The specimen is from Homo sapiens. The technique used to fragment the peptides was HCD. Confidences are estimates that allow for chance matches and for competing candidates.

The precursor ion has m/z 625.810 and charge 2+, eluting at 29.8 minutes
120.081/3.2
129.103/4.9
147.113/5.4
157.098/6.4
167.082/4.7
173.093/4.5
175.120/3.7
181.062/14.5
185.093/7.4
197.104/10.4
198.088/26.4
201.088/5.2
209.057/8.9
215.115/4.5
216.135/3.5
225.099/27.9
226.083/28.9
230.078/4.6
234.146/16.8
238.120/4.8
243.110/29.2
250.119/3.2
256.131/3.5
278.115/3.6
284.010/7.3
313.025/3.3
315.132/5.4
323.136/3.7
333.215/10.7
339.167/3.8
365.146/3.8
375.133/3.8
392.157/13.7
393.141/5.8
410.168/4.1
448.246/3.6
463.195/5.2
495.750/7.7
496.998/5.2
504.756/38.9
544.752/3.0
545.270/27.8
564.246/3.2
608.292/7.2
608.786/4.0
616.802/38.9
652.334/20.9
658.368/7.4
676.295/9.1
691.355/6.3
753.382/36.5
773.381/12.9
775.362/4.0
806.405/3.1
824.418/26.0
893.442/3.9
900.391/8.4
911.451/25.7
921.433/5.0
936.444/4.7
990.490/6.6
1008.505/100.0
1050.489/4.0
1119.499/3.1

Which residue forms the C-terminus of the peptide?
Residue: lysine (K).

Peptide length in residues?
Residue count: 12.

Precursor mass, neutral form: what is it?
1249.605 Da; that is (m/z − 1.00728) times 2.

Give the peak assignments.
| m/z | ion |
|---|---|
| 147.113 | y1+ |
| 234.146 | y2+ |
| 333.215 | y3+ |
| 448.246 | y4+ |
| 652.334 | y6+ |
| 753.382 | y7+ |
| 824.418 | y8+ |
| 911.451 | y9+ |
| 1008.505 | y10+ |
| 504.756 | y10++ |
| 243.110 | b2+ |
| 129.103 | y1-H2O+ |
| 216.135 | y2-H2O+ |
| 806.405 | y8-H2O+ |
| 893.442 | y9-H2O+ |
| 990.490 | y10-H2O+ |
| 495.750 | y10-H2O++ |
| 225.099 | b2-H2O+ |
| 226.083 | b2-NH3+ |
| 323.136 | b3-NH3+ |
| 410.168 | b4-NH3+ |
| 900.391 | b9-H2O+ |
| 215.115 | a2+ |
| 616.802 | precursor-H2O++ |
| 157.098 | PS-CO internal |
| 167.082 | PS-H2O internal |
| 173.093 | AT internal |
| 185.093 | PS internal |
| 238.120 | PSA-H2O internal |
| 256.131 | PSA internal |
| 120.081 | imm F |

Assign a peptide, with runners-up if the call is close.
  QNPSATFGDVSK, 99%

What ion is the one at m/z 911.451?
m/z 911.451 corresponds to y9+, i.e. the last 9 residues (SATFGDVSK), charge 1+.

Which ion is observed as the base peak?
You are looking at y10+ at m/z 1008.505, which corresponds to the last 10 residues (PSATFGDVSK), charge 1+.

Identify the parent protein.
TOX high mobility group box family member 2 (TOX2, Q96NM4), residues 276 to 287.

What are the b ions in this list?
b2.